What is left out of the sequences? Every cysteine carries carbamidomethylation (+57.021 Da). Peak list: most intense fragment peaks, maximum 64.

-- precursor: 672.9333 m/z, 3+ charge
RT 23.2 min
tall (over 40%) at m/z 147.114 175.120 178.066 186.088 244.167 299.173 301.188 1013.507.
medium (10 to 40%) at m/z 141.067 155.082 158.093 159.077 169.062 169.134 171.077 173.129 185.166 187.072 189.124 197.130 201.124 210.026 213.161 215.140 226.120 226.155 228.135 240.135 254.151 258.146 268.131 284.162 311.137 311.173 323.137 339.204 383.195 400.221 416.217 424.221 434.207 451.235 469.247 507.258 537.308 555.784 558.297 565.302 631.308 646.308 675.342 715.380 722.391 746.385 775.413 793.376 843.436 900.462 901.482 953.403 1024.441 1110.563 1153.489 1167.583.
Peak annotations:
- 147.114: y1 +K
- 244.167: y2 +P
- 301.188: y3 +G
- 416.217: y4 +D
- 646.308: y6 +TE
- 793.376: y7 +F
- 953.403: y8 +C
- 1024.441: y9 +A
- 1153.489: y10 +E
- 226.155: y2-H2O
- 284.162: y3-NH3
Proposed sequence: CCDADNKEACFTEDGPK
How sure: 99%
Mods: only the fixed ones; Chemical formula: C79H121N23O33S3; Backbone bonds with an ion: 9 of 16; Protein match: Albumin (ALB, Q6WDN9); Location: 582-598; Measured neutral mass: 2015.778 Da

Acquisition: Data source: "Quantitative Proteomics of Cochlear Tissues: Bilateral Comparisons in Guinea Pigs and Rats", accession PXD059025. The study covers Rattus norvegicus and Cavia porcellus. Experimental condition: run type: fraction series; material: cochlea (whole tissue); health: healthy; extract: SDS-PAGE in-gel trypsin digest; fraction: gel slice 4. Protein cleavage by trypsin. MS/MS on Q Exactive, fragmentation by HCD.